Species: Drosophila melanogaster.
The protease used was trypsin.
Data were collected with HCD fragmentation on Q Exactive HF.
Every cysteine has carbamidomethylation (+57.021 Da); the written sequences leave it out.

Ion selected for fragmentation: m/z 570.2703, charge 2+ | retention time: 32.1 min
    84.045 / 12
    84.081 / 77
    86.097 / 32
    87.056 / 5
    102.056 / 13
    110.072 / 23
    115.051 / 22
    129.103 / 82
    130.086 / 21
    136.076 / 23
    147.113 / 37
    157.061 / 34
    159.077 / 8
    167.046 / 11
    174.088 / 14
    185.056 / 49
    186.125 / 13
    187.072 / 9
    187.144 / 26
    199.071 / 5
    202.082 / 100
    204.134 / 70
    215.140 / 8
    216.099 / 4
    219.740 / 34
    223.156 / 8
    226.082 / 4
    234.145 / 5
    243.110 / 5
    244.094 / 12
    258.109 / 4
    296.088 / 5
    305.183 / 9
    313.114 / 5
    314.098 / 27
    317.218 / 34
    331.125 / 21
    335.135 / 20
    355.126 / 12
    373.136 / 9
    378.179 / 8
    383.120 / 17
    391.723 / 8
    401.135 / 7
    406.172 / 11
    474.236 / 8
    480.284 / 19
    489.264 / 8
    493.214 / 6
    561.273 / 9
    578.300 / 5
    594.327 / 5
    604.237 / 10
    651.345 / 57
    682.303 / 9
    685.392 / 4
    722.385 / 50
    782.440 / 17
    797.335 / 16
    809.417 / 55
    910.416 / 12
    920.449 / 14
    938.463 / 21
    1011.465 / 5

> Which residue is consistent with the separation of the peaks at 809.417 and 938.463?
The peaks are 129.046 apart, matching glutamate (E) with residue mass 129.043.

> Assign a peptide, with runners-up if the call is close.
  SNESAGNYIGK: 0.99

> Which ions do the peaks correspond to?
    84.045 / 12 [Imm-E-H2O]
    84.081 / 77 [Imm-K-NH3]
    86.097 / 32 [Imm-L/I]
    87.056 / 5 [Imm-N]
    102.056 / 13 [Imm-E]
    110.072 / 23 [n/a]
    115.051 / 22 [n/a]
    129.103 / 82 [y1-H2O]
    130.086 / 21 [y1-NH3]
    136.076 / 23 [Imm-Y]
    147.113 / 37 [y1]
    157.061 / 34 [n/a]
    159.077 / 8 [int SA]
    167.046 / 11 [n/a]
    174.088 / 14 [a2]
    185.056 / 49 [b2-NH3]
    186.125 / 13 [y2-H2O]
    187.072 / 9 [n/a]
    187.144 / 26 [n/a]
    199.071 / 5 [n/a]
    202.082 / 100 [b2]
    204.134 / 70 [y2]
    215.140 / 8 [n/a]
    216.099 / 4 [int SAG]
    219.740 / 34 [n/a]
    223.156 / 8 [n/a]
    226.082 / 4 [int NE-H2O]
    234.145 / 5 [n/a]
    243.110 / 5 [int AGN]
    244.094 / 12 [int NE]
    258.109 / 4 [n/a]
    296.088 / 5 [n/a]
    305.183 / 9 [n/a]
    313.114 / 5 [b3-H2O]
    314.098 / 27 [b3-NH3]
    317.218 / 34 [y3]
    331.125 / 21 [b3]
    335.135 / 20 [int GNY]
    355.126 / 12 [n/a]
    373.136 / 9 [n/a]
    378.179 / 8 [n/a]
    383.120 / 17 [n/a]
    391.723 / 8 [n/a]
    401.135 / 7 [b4-NH3]
    406.172 / 11 [int AGNY]
    474.236 / 8 [n/a]
    480.284 / 19 [y4]
    489.264 / 8 [n/a]
    493.214 / 6 [n/a]
    561.273 / 9 [n/a]
    578.300 / 5 [n/a]
    594.327 / 5 [y5]
    604.237 / 10 [n/a]
    651.345 / 57 [y6]
    682.303 / 9 [n/a]
    685.392 / 4 [n/a]
    722.385 / 50 [y7]
    782.440 / 17 [n/a]
    797.335 / 16 [n/a]
    809.417 / 55 [y8]
    910.416 / 12 [n/a]
    920.449 / 14 [y9-H2O]
    938.463 / 21 [y9]
    1011.465 / 5 [n/a]

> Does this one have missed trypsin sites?
Missed cleavages: none.

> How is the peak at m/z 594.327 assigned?
Peak m/z 594.327 -> y5: the last 5 residues (NYIGK), charge 1+.